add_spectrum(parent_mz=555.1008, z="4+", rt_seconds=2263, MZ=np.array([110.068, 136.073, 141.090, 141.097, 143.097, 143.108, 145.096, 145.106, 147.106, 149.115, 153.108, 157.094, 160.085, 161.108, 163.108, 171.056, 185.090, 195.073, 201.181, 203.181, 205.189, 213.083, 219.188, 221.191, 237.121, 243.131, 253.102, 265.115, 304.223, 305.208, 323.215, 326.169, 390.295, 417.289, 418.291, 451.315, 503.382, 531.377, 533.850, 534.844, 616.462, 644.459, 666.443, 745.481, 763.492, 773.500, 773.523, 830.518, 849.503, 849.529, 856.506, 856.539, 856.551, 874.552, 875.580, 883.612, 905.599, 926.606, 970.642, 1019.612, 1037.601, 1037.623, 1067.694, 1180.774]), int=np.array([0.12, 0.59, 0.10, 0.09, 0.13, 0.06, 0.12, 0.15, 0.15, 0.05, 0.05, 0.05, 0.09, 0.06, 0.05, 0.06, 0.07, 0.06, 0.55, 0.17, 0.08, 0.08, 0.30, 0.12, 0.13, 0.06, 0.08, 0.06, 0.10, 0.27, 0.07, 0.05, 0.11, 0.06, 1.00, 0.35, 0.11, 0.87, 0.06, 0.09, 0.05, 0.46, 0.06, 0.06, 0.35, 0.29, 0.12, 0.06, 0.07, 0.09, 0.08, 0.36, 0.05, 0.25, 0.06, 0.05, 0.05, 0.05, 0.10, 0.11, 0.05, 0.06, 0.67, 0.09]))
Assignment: [+304.2054]-LLLETYLPSK[+304.2054]K[+304.2054]
ID confidence: 0.99
Mods: an iTRAQ 8-plex tag on the N-terminus, an iTRAQ 8-plex tag on K10 and an iTRAQ 8-plex tag on K11
Chemical formula: C83[13C]21H177N22[15N]3O26
Mass error: -7.7 ppm
Intensity explained: 58%
Backbone bonds with an ion: 10 of 10
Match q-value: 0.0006
From protein: Nucleolar protein 56 (Nop56, Q9D6Z1)
Position in protein: 78-88
Observed mass: 2216.374 Da
Peak assignments: 418.291 b1 | 531.377 b2 | 1067.694 y4 | 136.073 imm. Y | 644.459 b3 | 856.539 b5-18 | 451.315 y1 | 773.500 b4 | 305.208 intact tag | 874.552 b5 | 237.121 int(TY-28) | 390.295 a1 | 503.382 a2 | 970.642 y3 | 1180.774 y5 | 185.090 int(PS) | 243.131 int(LE) | 265.115 int(TY) | 157.094 int(PS-28) | 1037.601 b6 | 616.462 a3 | 883.612 y2

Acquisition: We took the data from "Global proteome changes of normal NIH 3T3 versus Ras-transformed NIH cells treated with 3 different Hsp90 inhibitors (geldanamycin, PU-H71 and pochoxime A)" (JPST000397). The biological material was derived from Mus musculus. Experimental condition: material: cultured fibroblast cells; time: 24 h treatment; medium: DMEM with 10% fetal bovine serum; mixed in run: normal NIH-3T3 and Ras-transformed NIH-3T3 cells treated with vehicle (DMSO), geldanamycin, PU-H71 or pochoxime A. Protease for the digest: trypsin. Instrument: TripleTOF 5600.